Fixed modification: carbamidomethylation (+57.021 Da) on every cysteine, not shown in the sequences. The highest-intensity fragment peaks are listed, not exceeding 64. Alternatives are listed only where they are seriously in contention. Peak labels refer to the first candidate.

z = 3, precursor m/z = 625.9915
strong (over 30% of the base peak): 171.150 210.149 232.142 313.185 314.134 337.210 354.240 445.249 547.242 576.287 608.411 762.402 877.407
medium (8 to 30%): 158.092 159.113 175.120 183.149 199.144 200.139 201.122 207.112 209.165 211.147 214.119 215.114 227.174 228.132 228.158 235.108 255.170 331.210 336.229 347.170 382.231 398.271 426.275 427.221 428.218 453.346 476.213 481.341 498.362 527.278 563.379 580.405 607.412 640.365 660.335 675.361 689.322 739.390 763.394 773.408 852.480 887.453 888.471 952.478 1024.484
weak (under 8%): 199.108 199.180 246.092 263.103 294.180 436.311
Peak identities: 158.092 -> y1-NH3, 171.150 -> a2, 175.120 -> y1, 199.108 -> int. PT, 199.144 -> b2, 200.139 -> int. NL-CO, 214.119 -> int. VN, 215.114 -> y2-NH3, 228.132 -> int. NL, 232.142 -> y2, 235.108 -> int. FN(deam)-CO, 246.092 -> int. MN, 263.103 -> int. FN(deam), 313.185 -> b3, 314.134 -> int. PTD, 331.210 -> y3, 426.275 -> b4, 428.218 -> y4-NH3, 445.249 -> y4, 576.287 -> y5, 675.361 -> y6, 739.390 -> b7, 762.402 -> y7, 852.480 -> b8, 877.407 -> y8, 1024.484 -> y9
ID: VVNLPTDLFN(deam)SVMNVGR (confidence 0.99)
Formula: C82H134N22O26S; Theoretical neutral mass: 1874.9560 Da; Precursor mass error: -1.8 ppm; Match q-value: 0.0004; Order not shown by the fragments: P5-D7

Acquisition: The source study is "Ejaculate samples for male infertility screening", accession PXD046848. The sample was obtained from Homo sapiens. The sample: material: spermatozoa; clinical group: healthy normozoospermic fertile. The proteins underwent trypsin digestion. Measured on Q Exactive HF.